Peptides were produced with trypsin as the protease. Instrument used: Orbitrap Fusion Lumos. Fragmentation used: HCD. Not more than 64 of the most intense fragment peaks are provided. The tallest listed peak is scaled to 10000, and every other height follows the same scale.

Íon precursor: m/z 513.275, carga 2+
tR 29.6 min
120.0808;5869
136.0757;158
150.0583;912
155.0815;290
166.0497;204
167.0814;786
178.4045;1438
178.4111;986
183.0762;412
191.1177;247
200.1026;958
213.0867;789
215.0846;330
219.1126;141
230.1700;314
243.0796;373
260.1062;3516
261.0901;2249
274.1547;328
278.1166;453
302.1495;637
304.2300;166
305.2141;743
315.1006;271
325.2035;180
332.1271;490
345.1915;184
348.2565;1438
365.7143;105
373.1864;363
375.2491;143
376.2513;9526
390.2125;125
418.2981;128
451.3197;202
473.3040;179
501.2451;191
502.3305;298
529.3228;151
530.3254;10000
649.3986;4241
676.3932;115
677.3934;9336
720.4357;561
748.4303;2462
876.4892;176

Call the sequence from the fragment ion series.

Since the precursor at m/z 513.275 has charge 2+, its neutral mass is 1024.535 Da.

The b ladder begins at 1.007 (a proton) and is read from the N-terminus:
b1 376.2513: +375.2440 = A with the terminal +304.21
b2 473.3040: +97.0527 = P
b3 530.3254: +57.0214 = G
b4 677.3934: +147.0680 = F
b5 748.4303: +71.0369 = A
b6 876.4892: +128.0589 = Q
Step from the final b ion to the whole peptide (MH+ - H2O): 131.04 = M

Peptide: [+304.2071]-APGFAQM | calculated mass: 1024.534 Da.

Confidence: 0.99
Peak annotations: b3 530.33, b1 376.25, b4 677.39, immonium F 120.08, a4 649.40, y2-18 260.11, b5 748.43, y2-17 261.09, a1 348.26, internal AQ 200.10, y1 150.06, cleaved tag 305.21, internal PGF 302.15, a5 720.44, y3-17 332.13, y2 278.12, internal PGFA 373.19, a3 502.33, internal PG 155.08, internal FA-28 191.12, internal PGFAQ 501.25, b2 473.30, b6 876.49, internal FA 219.11